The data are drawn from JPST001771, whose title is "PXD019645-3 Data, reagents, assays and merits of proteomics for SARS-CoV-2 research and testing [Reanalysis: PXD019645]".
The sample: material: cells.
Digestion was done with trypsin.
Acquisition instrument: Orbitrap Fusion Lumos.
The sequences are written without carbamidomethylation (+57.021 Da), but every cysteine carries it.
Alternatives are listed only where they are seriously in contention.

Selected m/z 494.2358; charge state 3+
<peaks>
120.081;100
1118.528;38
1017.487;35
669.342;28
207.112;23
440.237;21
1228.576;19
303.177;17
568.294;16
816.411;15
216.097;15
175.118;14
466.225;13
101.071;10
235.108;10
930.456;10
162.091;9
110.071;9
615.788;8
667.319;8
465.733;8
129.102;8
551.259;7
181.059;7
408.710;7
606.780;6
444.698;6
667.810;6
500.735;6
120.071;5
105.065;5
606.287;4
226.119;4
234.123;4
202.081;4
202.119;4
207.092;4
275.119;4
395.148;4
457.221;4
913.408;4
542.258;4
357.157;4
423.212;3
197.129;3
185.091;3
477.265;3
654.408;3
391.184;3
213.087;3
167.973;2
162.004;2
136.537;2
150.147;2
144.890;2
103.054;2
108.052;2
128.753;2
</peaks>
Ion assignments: 101.071: imm Q | 110.071: imm H | 120.081: imm F | 175.118: y1+ | 202.081: SN internal | 207.112: a2+ | 216.097: SQ internal | 235.108: b2+ | 303.177: y2+ | 408.710: y6++ | 423.212: y3-NH3+ | 440.237: y3+ | 457.221: y7-NH3++ | 465.733: y7++ | 500.735: y8-NH3++ | 568.294: y4+ | 667.319: y11++ | 669.342: y5+ | 816.411: y6+ | 913.408: b8+ | 930.456: y7+ | 1017.487: y8+ | 1118.528: y9+ | 1228.576: y10-H2O+
Matches:
* FSQTSNFTQHQR - 0.99
Modified residues: none
Chemical formula: C63H93N21O21
Mass error: +0.1 ppm
Bond coverage: 11 of 11
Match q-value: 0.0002
Observed mass: 1479.686 Da
Order taken from the database: none